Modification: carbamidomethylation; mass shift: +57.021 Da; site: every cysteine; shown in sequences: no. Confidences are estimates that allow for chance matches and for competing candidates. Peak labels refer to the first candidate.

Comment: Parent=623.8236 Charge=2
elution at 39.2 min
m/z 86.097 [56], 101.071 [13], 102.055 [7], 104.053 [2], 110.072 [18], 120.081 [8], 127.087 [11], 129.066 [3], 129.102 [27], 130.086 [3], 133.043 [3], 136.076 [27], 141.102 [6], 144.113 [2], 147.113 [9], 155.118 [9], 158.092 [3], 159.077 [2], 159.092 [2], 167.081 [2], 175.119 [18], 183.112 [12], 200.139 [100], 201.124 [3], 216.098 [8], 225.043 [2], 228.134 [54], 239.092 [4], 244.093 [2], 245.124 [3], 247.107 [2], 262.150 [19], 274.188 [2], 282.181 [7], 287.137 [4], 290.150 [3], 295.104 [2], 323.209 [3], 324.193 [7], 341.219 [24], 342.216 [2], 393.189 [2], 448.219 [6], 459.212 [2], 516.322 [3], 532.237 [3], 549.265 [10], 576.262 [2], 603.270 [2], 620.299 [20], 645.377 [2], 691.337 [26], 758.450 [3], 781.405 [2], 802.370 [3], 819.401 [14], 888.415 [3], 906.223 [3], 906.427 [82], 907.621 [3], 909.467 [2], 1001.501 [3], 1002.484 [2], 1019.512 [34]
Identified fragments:
a_2	200.139
y_9	906.427
imm. L/I	86.097
b_2	228.134
y_10	1019.512
y_7	691.337
b_3	341.219
y_6	620.299
y_2	262.150
y_1	175.119
y_8	819.401
imm. Q	101.071
int. IS-18	183.112
y_5	549.265
int. SQ	216.098
imm. E	102.055
b_3-17	324.193
y_4	448.219
int. SQA	287.137
int. IS	201.124
b_3-18	323.209
y_8-17	802.370
y_9-18	888.415
y_1-17	158.092
y_10-18	1001.501
y_2-17	245.124
y_5-17	532.237
int. TG	159.077
y_10-17	1002.484
y_6-17	603.270
Top hit: NLISQAATGESR
Match confidence: confident, 99%
Elemental formula: C50H87N17O20
Calculated mass: 1245.6313 Da
Precursor mass error: +1.1 ppm
Matched intensity: 76%
Bonds covered: 9 of 11
Protein match: 14-3-3 protein epsilon (DPMN_015430, A0A9D4NB14)
Location: 107-118
Taxon: Dreissena polymorpha
Measured neutral mass: 1245.633 Da

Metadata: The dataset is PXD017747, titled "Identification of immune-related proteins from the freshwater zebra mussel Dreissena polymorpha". The sample was prepared from Dreissena polymorpha. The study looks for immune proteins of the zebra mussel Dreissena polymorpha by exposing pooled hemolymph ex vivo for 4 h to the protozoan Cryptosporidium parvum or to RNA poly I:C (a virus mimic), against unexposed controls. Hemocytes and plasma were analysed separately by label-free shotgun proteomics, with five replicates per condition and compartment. Protein digestion was performed with trypsin. Mass spectrometer: Q Exactive HF.